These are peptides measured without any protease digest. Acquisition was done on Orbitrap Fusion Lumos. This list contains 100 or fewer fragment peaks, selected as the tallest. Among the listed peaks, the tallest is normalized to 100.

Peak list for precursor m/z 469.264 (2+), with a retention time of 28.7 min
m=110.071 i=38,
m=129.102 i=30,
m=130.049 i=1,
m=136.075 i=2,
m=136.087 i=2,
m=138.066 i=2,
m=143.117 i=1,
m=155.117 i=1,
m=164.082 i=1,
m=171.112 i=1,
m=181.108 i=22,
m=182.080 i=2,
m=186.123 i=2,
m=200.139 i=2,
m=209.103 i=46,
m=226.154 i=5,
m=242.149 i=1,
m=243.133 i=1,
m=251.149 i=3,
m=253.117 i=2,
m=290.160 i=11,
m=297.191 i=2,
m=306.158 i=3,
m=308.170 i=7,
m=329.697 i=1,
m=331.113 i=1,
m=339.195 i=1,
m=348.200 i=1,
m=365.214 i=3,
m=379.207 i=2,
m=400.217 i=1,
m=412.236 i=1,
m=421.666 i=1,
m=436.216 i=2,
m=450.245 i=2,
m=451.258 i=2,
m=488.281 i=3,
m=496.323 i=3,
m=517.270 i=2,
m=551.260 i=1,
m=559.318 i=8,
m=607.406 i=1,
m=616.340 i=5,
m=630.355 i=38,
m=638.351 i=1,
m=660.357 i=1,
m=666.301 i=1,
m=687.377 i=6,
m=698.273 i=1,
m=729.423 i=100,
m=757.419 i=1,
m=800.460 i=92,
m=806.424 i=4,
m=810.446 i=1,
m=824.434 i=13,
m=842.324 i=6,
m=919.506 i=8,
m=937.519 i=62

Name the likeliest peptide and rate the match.
HAVAAAREL, probability 99%

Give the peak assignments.
  110.071 H immonium
  143.117 int(AV-CO)
  171.112 int(AV)
  181.108 a_2
  209.103 b_2
  242.149 int(AVA)
  243.133 y_2-H2O
  290.160 b_3-H2O
  308.170 b_3
  339.195 b_7++
  365.214 y_7++
  379.207 b_4
  400.217 y_3-NH3
  450.245 b_5
  488.281 y_4
  559.318 y_5
  630.355 y_6
  660.357 b_7-NH3
  729.423 y_7
  800.460 y_8
  806.424 b_8
  937.519 prec

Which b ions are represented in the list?
b2, b3, b4, b5, b7 and b8.

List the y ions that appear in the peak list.
y4, y5, y6, y7 and y8.

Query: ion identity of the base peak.
mz=729.423; ion=y_7; description=the last 7 residues (VAAAREL), charge 1+

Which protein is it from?
SH2B adapter protein 3 (SH2B3, Q9UQQ2, Homo sapiens), residues 33 to 41.